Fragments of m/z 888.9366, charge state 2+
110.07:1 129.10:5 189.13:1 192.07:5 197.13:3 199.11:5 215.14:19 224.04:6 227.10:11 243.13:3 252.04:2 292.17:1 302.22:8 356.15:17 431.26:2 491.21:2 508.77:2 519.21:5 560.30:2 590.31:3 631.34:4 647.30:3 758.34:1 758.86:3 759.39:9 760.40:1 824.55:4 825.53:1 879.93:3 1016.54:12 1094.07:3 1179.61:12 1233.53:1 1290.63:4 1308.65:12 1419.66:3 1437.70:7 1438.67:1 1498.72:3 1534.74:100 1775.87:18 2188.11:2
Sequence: EIPEEYKEQAEELR(me) (prob. 0.90)
Modified residues: methylation on R14; Calculated monoisotopic mass: 1775.8578 Da; Precursor mass error: +0.5 ppm; Cleavages seen: 10 of 13; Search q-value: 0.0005; Species: Bacillus subtilis; Precursor neutral mass: 1775.859 Da; Residues whose order the peaks leave open: E1-I2, K7-Q9
Fragment annotation: y12 (1534.74), a2 (215.14), int PEE (356.15), y9 (1179.61), y10 (1308.65), y8 (1016.54), int PE (227.10), y2 (302.22), y11 (1437.70), int PE-CO (199.11), int PEEY (519.21), y10-H2O (1290.63), y5 (631.34), precursor-H2O++ (879.93), b2 (243.13), int PEEYK (647.30), y9++ (590.31), y12-H2O++ (758.86), y11-H2O (1419.66), y8++ (508.77), y4 (560.30), y3 (431.26), y1 (189.13), int YK (292.17)

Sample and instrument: The biological material was derived from Bacillus subtilis subsp. subtilis str. 168. Experimental condition: strain: 168. Enzyme used for proteolysis: trypsin. Analysis was carried out on Q Exactive.